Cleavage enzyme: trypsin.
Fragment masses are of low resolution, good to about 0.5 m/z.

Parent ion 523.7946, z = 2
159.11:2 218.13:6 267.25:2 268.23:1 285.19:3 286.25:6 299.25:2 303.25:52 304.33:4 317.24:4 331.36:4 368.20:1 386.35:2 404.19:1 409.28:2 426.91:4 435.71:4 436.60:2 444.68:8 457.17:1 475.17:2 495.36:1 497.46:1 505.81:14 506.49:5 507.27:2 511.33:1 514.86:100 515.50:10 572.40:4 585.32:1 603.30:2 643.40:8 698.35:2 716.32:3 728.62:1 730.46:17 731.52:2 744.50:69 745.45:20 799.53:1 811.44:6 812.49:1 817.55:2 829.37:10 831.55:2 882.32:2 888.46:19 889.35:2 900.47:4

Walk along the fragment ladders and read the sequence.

In neutral form, the 2+ precursor at m/z 523.7946 has a mass of 1045.575 Da.

Series: y; read from: C-terminus; start: water plus a proton (19.018):
y2 218.13: +199.11 = perhaps A + K/Q (order unknown)
y3 331.36: +113.23 = L/I
y5 572.40: +241.04 = perhaps K/Q + L/I (order unknown)
y6 643.40: +71.00 = A
y7 730.46: +87.06 = S
y8 831.55: +101.09 = T
y9 888.46: +56.91 = G
From the end of the y ladder to the whole peptide (MH+): 158.12 = perhaps A + S, or G + T (order unknown)

Reading from the N-terminal end, the b series starts at a proton (1.007):
b 317.24: +316.23 = a gap (residues unknown)
b 404.19: +86.95 = S
b 603.30: +199.11 = perhaps A + K/Q (order unknown)
b 716.32: +113.02 = L/I
b 829.37: +113.05 = L/I
b 900.47: +71.10 = A
Whole peptide (MH+, less water) minus the last b ion: 128.10 = K/Q

Joining the ladders at b 603.30 and y 572.40: 128.11 = K/Q

The steps fix <gap 158.12>GTSA(K/Q)LLA(K/Q), where a mass stands for residues that they leave open. Mass does not tell L from I, so L stands for either.

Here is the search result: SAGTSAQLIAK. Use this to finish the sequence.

SA accounts for the 158.12 gap (calc. 158.069).
The whole peptide comes to 1045.577 Da, against 1045.575 measured.

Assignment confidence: 0.99
Fragment assignments: y2 at 218.13; b4 at 317.24; y3 at 331.36; b5 at 404.19; y9-H2O 2+ at 435.71; y9 2+ at 444.68; precursor-H2O 2+ at 514.86; precursor-NH3 2+ at 515.50; y5 at 572.40; b7 at 603.30; y6 at 643.40; b8 at 716.32; y7 at 730.46; y7 M+1 at 731.52; b9-H2O at 811.44; b9 at 829.37; y8 at 831.55; y9 at 888.46; y9 M+1 at 889.35; b10 at 900.47